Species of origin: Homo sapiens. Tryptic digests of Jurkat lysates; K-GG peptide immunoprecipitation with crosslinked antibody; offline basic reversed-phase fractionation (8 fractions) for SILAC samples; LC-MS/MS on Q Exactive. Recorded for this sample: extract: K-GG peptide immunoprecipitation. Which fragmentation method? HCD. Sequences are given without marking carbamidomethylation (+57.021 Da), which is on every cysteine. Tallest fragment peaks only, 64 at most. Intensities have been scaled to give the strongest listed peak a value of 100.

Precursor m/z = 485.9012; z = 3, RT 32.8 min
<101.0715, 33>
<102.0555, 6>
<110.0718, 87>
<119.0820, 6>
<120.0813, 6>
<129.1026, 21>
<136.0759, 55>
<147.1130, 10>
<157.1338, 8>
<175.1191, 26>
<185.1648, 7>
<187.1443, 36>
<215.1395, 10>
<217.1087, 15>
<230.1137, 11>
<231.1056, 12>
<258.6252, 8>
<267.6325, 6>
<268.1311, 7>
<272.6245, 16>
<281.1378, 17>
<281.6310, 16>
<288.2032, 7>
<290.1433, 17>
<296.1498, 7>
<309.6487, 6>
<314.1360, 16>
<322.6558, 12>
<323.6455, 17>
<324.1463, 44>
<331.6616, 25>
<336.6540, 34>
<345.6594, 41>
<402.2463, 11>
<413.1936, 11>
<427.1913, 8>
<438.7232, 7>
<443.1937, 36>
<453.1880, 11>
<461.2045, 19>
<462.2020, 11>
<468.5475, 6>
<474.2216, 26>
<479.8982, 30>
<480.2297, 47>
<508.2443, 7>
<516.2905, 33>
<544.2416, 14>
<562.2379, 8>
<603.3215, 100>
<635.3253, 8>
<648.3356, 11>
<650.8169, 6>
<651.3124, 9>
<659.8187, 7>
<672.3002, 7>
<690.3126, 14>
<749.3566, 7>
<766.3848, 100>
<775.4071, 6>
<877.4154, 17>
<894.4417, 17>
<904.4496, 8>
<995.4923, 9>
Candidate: HWHTQYSNNIR (confidence 99%)
Precursor error: +1.0 ppm
Matched intensity: 71%
Protein match: Ubiquitin-like modifier-activating enzyme 1 (UBA1, P22314)
Protein positions: 713-723
Neutral mass: 1454.682 Da
Residues whose order the peaks leave open: none
Annotation: 101.0715: immonium Q, 110.0718: immonium H, 136.0759: immonium Y, 175.1191: y_1+, 230.1137: internal-TQ, 231.1056: b_3++, 272.6245: b_4-H2O++, 281.6310: b_4++, 288.2032: y_2+, 296.1498: a_2+, 324.1463: b_2+, 336.6540: b_5-H2O++, 345.6594: b_5++, 402.2463: y_3+, 427.1913: b_6++, 438.7232: y_7-H2O++, 443.1937: b_3-H2O+, 461.2045: b_3+, 479.8982: parent-H2O+++, 480.2297: parent-NH3+++, 516.2905: y_4+, 544.2416: b_4-H2O+, 603.3215: y_5+, 650.8169: y_10-H2O++, 651.3124: y_10-H2O++ 13C, 659.8187: y_10++, 672.3002: b_5-H2O+, 690.3126: b_5+, 749.3566: y_6-NH3+, 766.3848: y_6+, 877.4154: y_7-NH3+, 894.4417: y_7+, 995.4923: y_8+